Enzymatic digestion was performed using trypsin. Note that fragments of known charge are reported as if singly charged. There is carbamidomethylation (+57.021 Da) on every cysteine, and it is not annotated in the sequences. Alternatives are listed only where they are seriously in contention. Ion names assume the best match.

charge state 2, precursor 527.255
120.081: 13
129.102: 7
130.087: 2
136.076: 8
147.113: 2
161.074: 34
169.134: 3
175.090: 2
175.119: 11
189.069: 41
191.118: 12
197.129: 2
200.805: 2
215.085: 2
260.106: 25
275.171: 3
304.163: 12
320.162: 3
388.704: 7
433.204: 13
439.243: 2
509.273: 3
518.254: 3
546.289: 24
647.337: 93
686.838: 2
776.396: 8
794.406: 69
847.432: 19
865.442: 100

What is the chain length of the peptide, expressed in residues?
It contains 9 residues.

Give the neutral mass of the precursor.
It is 1052.495 Da, since (m/z − 1.00728) × 2 gives that value.

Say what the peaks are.
175.12 (y1), 304.16 (y2), 433.20 (y3), 546.29 (y4), 647.34 (y5), 794.41 (y6), 865.44 (y7), 189.07 (b2), 260.11 (b3), 776.40 (y6-18), 388.70 (y6-18^2+), 847.43 (y7-18), 161.07 (a2), 518.25 (precursor-18^2+), 320.16 (int. AFT), 120.08 (imm F)

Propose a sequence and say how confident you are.
GMAFTIEER
Assignment confidence: 0.99

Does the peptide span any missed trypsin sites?
Count: 0.

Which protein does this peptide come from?
Malic enzyme (LOC113492630, A0A7E5VCH9, Trichoplusia ni), residues 87 to 95.

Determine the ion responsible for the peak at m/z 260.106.
m/z 260.106: b3, the first 3 residues (GMA), charge 1+.